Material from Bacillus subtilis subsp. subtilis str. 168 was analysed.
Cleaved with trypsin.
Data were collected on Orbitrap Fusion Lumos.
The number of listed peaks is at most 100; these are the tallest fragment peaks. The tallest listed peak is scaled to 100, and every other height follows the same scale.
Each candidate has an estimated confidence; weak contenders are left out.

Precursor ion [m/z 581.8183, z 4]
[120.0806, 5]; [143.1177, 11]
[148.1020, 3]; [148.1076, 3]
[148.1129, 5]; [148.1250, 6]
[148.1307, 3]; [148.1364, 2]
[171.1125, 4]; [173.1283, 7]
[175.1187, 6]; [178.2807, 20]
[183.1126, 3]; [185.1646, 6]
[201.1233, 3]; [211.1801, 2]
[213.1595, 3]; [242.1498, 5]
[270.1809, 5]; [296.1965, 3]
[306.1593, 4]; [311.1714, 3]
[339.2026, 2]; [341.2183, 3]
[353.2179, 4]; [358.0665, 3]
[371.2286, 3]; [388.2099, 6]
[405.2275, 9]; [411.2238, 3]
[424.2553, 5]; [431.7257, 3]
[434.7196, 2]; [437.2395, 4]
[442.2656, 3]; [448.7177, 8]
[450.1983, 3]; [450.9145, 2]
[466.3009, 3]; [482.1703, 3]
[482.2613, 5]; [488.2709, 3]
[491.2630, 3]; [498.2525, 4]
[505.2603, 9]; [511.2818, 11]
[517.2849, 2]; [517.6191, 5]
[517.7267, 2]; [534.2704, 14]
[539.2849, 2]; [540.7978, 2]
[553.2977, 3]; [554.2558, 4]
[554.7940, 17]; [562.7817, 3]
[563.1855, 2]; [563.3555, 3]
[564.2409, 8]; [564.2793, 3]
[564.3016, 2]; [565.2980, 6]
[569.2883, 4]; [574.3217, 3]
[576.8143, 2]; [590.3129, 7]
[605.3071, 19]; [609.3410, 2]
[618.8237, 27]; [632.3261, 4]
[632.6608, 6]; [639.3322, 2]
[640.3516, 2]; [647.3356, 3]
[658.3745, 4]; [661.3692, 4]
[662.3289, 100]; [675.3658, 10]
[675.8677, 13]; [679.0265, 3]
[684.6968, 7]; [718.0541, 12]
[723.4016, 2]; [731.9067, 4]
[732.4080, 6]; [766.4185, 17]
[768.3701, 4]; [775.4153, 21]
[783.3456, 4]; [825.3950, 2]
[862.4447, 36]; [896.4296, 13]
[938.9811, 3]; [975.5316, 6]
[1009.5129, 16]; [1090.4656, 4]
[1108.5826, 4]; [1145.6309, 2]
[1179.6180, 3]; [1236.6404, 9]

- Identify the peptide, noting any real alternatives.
  ISGHMLEGALVAGLLSIGAEVMR
Posterior probability: 99%

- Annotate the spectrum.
  143.1177	int. VA-CO
171.1125	int. VA
173.1283	a2
175.1187	y1
183.1126	b2-H2O
185.1646	int. LV-CO
201.1233	b2
213.1595	int. LV
242.1498	int. GAL
306.1593	y2
341.2183	int. GALV
371.2286	int. GLLS
388.2099	y7++
405.2275	y3
431.7257	y8++
448.7177	b9++
488.2709	y9++
505.2603	b10++
534.2704	y4
554.7940	b11++
590.3129	b12++
605.3071	y5
618.8237	b13++
639.3322	b6
658.3745	y13++
662.3289	y6
675.3658	b14++
675.8677	b14++ iso1
731.9067	b15++
732.4080	b15++ iso1
766.4185	b16-H2O++
768.3701	b7
775.4153	y7
825.3950	b8
862.4447	y8
896.4296	b9
975.5316	y9
1009.5129	b10
1108.5826	b11
1145.6309	y11
1179.6180	b12
1236.6404	b13